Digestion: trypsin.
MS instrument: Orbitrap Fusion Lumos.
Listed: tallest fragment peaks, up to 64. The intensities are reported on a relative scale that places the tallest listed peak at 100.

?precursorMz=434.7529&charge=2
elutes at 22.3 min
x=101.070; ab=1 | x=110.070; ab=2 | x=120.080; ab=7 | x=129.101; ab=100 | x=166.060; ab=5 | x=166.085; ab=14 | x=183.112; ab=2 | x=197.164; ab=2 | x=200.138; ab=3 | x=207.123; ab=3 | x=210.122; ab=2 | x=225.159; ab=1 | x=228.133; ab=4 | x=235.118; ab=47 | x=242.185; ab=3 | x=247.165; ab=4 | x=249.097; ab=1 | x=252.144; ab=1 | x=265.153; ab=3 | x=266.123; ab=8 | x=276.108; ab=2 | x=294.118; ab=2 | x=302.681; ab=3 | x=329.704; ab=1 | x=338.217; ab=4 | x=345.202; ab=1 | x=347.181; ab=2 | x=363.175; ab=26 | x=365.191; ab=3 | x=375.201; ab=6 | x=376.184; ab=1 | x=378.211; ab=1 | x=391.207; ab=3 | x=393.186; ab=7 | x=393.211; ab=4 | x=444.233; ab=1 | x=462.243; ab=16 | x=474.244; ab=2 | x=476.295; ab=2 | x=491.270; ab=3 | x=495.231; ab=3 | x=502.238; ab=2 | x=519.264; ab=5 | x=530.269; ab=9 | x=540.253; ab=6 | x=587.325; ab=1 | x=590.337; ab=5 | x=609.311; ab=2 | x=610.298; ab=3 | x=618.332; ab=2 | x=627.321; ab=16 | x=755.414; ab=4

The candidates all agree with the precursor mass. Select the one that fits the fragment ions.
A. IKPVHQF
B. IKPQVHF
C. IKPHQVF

Which one? C, IKPHQVF. Matched b and y fragment ions: 6 for A, 6 for B and 10 for C.

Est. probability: 99%
Ions assigned: 166.085 = y1+, 265.153 = y2+, 393.211 = y3+, 530.269 = y4+, 627.321 = y5+, 755.414 = y6+, 378.211 = y6++, 242.185 = b2+, 476.295 = b4+, 302.681 = b5++, 375.201 = y3-H2O+, 376.184 = y3-NH3+, 610.298 = y5-NH3+, 225.159 = b2-NH3+, 587.325 = b5-NH3+, 363.175 = internal PHQ, 365.191 = internal HQV, 462.243 = internal PHQV, 491.270 = internal KPHQ, 101.070 = imm Q, 110.070 = imm H, 120.080 = imm F